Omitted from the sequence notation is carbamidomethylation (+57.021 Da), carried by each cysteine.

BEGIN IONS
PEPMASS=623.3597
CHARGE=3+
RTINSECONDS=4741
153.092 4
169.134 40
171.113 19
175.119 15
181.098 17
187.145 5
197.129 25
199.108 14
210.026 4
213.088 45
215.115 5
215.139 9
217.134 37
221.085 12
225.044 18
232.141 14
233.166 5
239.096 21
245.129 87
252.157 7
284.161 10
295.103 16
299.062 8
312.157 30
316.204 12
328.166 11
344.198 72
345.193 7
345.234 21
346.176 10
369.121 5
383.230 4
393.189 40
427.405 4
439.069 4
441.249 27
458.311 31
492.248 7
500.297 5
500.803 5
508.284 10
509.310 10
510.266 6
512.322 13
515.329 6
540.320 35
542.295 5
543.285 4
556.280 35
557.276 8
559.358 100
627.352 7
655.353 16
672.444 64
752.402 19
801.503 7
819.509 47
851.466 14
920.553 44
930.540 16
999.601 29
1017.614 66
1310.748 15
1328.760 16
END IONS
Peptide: PVPFVPDVPTFLTLIGR
Confidence in the match: 0.99
Formula: C91H142N20O22
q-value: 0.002
Precursor neutral mass: 1867.057 Da
Labelled peaks:
mz,ion
175.119,y1 +R
232.141,y2 +G
458.311,y4 +LI
559.358,y5 +T
672.444,y6 +L
819.509,y7 +F
920.553,y8 +T
1017.614,y9 +P
509.310,y9 2+
1328.760,y12 +PDV
197.129,b2 +PV
441.249,b4 +PF
540.320,b5 +V
752.402,b7 +PD
851.466,b8 +V
215.115,y2-NH3
801.503,y7-H2O
999.601,y9-H2O
1310.748,y12-H2O
169.134,a2
512.322,a5
171.113,internal IG
181.098,internal PT-H2O
187.145,internal LT-CO
199.108,internal PT
213.088,internal PD
215.139,internal LT
217.134,internal PF-CO
245.129,internal PF
312.157,internal VPD
328.166,internal PTF-H2O
344.198,internal VPF
346.176,internal PTF
556.280,internal PFVPD

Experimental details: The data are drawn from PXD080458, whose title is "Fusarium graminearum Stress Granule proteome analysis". In terms of species, the sample is from Fusarium graminearum. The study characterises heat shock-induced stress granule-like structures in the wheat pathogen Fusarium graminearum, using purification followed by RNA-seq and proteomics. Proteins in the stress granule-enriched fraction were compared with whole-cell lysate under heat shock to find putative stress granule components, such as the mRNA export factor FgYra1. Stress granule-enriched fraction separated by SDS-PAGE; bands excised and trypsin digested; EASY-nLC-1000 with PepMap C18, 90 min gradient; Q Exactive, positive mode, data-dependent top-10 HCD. Recorded for this sample: extract: stress granule-enriched fraction. Protease used: trypsin. Source instrument: Q Exactive.